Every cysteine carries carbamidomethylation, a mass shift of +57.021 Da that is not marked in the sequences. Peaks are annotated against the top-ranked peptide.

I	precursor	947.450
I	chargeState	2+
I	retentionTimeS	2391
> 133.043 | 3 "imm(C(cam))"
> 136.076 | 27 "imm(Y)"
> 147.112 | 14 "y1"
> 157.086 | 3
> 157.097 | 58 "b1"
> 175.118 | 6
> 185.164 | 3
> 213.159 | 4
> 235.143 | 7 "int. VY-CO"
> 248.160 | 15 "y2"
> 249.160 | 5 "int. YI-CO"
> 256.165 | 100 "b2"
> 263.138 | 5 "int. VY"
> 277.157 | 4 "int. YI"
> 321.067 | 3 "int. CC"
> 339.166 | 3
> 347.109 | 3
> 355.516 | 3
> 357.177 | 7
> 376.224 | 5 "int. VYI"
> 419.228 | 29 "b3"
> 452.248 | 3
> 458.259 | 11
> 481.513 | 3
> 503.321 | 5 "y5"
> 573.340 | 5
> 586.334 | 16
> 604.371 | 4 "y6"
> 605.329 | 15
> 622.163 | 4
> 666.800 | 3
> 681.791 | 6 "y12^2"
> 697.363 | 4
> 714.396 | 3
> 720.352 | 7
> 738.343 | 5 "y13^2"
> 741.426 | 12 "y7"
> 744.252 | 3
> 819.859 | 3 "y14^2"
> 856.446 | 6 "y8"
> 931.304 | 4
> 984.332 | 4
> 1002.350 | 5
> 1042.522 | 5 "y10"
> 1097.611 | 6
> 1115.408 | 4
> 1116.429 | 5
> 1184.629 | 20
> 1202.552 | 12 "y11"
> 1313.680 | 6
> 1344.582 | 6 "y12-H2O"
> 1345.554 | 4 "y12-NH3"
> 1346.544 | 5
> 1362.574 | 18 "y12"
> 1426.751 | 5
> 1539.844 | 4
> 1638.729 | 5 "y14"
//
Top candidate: (carb)-IVYICCGEDHTAALTK
Match probability: 0.99
Close rivals: none
Modifications: carbamylation on the N-terminus
Elemental formula: C80H128N22O27S2
Explained intensity: 67%
Measured neutral mass: 1892.885 Da
Order not shown by the fragments: G7-E8, A12-L14

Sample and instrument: Organism: Homo sapiens. Sample details: material: lung tissue; clinical group: lung squamous cell carcinoma tumor; method: label-free LC-MS/MS, Q Exactive, basic reversed-phase fractionation; fraction: bRPLC fraction 07. Enzymatic digestion was performed using trypsin. Dissociation method: HCD.